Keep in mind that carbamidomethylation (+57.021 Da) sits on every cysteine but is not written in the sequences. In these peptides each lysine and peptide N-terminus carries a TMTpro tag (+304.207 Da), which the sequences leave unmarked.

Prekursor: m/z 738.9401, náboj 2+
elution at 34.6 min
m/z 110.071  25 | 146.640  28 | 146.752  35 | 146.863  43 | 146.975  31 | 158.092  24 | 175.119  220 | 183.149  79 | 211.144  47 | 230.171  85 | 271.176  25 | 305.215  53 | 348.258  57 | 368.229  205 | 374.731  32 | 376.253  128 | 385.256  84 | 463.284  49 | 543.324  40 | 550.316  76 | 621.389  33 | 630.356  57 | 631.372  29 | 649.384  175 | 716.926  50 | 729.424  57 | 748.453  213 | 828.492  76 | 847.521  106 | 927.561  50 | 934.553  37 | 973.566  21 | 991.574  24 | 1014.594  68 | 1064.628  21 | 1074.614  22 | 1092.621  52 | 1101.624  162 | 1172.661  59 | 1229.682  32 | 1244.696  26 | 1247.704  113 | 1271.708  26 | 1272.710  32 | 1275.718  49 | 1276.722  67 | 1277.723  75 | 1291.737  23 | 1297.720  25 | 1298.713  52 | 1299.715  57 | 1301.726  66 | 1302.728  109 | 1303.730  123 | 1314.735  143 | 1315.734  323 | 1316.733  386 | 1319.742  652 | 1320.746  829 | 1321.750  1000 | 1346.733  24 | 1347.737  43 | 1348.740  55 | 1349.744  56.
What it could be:
1. ASSVVVSGTPIR [high, 99%]
Calculated monoisotopic mass: 1475.8632 Da
Error: +1.6 ppm
Cleavages seen: 10 of 11
Protein's organism: Homo sapiens
Observed mass: 1475.866 Da
Order not fixed by the main ion series: P10-I11
Annotated peaks: 175.119 = y1; 748.453 = b5; 368.229 = y3-NH3; 649.384 = b4; 1101.624 = y11; 376.253 = b1; 847.521 = b6; 385.256 = y3; 550.316 = b3; 828.492 = y8; 1014.594 = y10; 348.258 = a1; 630.356 = y6; 729.424 = y7; 305.215 = intact tag; 1092.621 = b9; 927.561 = y9; 463.284 = b2; 543.324 = y5; 934.553 = b7; 621.389 = a4; 631.372 = b4-H2O; 271.176 = y2-NH3; 158.092 = y1-NH3; 991.574 = b8; 1074.614 = b9-H2O; 1064.628 = a9; 973.566 = b8-H2O

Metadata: This one is from Homo sapiens. Sample conditions: material: cells. Digestion was done with trypsin. Fragmented by HCD.